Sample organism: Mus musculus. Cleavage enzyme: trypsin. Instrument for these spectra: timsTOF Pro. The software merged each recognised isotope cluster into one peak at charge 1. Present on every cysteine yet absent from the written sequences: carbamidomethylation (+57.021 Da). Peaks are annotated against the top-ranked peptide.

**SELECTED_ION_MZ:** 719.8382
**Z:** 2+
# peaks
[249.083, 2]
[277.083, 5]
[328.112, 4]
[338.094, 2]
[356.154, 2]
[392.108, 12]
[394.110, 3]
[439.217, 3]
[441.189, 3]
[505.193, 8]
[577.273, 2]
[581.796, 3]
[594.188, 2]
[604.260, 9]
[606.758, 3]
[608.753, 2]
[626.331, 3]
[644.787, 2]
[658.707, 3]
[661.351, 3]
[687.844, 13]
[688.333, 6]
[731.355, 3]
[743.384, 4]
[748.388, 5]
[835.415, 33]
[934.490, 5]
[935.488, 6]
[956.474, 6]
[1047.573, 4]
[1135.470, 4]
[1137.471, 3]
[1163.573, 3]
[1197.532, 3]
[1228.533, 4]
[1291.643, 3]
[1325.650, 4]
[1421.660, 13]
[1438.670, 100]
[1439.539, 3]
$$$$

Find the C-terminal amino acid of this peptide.
That is lysine (K).

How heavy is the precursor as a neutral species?
Using (m/z − 1.00728) × 2, the mass is 1437.662 Da.

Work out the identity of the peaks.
{"661.351": "y6", "748.388": "y7 +S", "835.415": "y8 +S", "934.490": "y9 +V", "1047.573": "y10 +L", "581.796": "y11^2 +D", "1291.643": "y12 +E", "277.083": "b2 +M(ox)E", "392.108": "b3 +D", "505.193": "b4 +L", "604.260": "b5 +V", "731.355": "y7-NH3", "328.112": "b3-CH4SO", "687.844": "precursor-CH4SO^2", "1438.670": "precursor", "935.488": "y9 isotope"}

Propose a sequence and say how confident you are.
M(ox)EDLVSSKDDVGK
Estimated probability: 99%

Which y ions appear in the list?
y6, y7, y8, y9, y10, y11 and y12.